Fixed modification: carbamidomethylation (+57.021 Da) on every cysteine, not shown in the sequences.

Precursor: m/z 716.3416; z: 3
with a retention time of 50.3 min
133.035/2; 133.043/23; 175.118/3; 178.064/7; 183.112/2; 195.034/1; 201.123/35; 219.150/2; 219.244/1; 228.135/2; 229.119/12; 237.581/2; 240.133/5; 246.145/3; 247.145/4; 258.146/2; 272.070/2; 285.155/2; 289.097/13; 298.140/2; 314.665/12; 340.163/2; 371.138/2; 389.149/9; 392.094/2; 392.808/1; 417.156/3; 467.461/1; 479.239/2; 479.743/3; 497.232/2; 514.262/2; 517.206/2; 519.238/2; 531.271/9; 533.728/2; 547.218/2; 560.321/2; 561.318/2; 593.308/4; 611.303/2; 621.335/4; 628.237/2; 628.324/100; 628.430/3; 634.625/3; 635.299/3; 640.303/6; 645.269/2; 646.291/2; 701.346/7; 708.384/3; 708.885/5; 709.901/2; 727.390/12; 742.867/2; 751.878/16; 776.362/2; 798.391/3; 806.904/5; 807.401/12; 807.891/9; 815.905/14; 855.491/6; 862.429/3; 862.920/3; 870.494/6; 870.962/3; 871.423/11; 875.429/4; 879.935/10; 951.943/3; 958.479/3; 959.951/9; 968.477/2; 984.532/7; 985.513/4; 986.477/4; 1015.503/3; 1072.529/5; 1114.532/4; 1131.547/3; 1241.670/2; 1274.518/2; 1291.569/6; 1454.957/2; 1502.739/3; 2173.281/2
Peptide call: DLCQQTCGSIEKVPPVCR 99%
Molecular formula: C87H147N27O30S3
Monoisotopic mass: 2145.9969 Da
Intensity explained: 71%
Backbone bonds with an ion: 12 of 17
Source protein: Tissue factor pathway inhibitor 2 (Tfpi2, O35536)
Location: 80-97
Neutral mass: 2146.003 Da
Order not fixed by the main ion series: D1-L2, G8-I10, P15-C17
Fragment annotation: Imm-C(cam) 133.043; y1 175.118; a2 201.123; b2 229.119; internal EK-H2O 240.133; internal EK 258.146; internal CQ 289.097; y5++ 314.665; b3-H2O 371.138; b3 389.149; internal CQQ 417.156; b4 517.206; y4 531.271; y5-NH3 611.303; y11++ 621.335; b5-NH3 628.237; y5 628.324; y16+++ 640.303; b5 645.269; y12++ 701.346; y6 727.390; y13-H2O++ 742.867; y13++ 751.878; y14-H2O++ 806.904; y14-NH3++ 807.401; y14++ 815.905; y7 855.491; y15-NH3++ 871.423; y15++ 879.935; y16++ 959.951; y8 984.532; y11 1241.670; b11-H2O 1274.518; y13 1502.739

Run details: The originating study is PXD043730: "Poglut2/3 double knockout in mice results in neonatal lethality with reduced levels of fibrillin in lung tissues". The sample was obtained from Mus musculus. enzyme=trypsin. Fragmentation: HCD; instrument: Q Exactive.